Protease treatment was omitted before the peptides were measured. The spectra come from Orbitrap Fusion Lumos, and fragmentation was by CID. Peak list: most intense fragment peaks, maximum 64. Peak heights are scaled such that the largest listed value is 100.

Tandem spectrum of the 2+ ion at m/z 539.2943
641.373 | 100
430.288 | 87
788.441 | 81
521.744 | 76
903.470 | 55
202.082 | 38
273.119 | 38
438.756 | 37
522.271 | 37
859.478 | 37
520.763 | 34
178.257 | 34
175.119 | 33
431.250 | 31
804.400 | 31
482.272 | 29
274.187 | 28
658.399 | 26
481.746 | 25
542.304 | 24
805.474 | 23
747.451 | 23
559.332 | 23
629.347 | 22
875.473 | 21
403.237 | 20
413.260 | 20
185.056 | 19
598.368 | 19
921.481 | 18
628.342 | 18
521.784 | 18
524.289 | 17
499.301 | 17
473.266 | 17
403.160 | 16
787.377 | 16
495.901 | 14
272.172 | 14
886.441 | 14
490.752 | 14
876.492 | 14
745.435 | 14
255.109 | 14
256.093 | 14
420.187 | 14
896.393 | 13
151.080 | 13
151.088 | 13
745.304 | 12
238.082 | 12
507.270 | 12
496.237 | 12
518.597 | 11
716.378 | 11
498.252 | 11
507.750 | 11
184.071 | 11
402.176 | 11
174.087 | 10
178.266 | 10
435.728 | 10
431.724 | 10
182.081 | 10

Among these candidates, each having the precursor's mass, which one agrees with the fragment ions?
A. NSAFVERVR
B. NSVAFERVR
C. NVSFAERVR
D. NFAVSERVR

A. b and y ions that find a matching peak: 14 for A, 10 for B, 7 for C and 8 for D.

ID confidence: 0.99
Peak identities:
174.087	a2
175.119	y1
184.071	b2-H2O
185.056	b2-NH3
202.082	b2
255.109	b3-H2O
256.093	b3-NH3
273.119	b3
274.187	y2
402.176	b4-H2O
403.160	b4-NH3
403.237	y6++
413.260	y3-NH3
420.187	b4
430.288	y3
438.756	y7++
473.266	y8-H2O++
482.272	y8++
542.304	y4-NH3
559.332	y4
641.373	y5-NH3
658.399	y5
787.377	b7-NH3
788.441	y6-NH3
804.400	b7
805.474	y6
859.478	y7-NH3
875.473	a8
886.441	b8-NH3
903.470	b8